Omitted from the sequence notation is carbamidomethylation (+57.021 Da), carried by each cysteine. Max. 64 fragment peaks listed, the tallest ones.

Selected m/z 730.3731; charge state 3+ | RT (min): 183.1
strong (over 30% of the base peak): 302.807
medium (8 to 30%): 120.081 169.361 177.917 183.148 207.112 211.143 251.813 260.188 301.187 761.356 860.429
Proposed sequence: SFDPLIVDTLVEVMEAEGPK
Assignment confidence: 60%
Next best: other - 40%
Neutral mass: 2188.097 Da
Peak labels: 120.081 is imm F, 207.112 is a2, 301.187 is y3, 761.356 is y7, 860.429 is y8

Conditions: Organisms in this study: Candida albicans and Proteus mirabilis HI4320. Conditions of this sample: strain: HI4320; medium: KBM cell culture medium; treatment: none (unconditioned medium); time: 5 h. Protein cleavage by trypsin. Instrument = Q Exactive HF.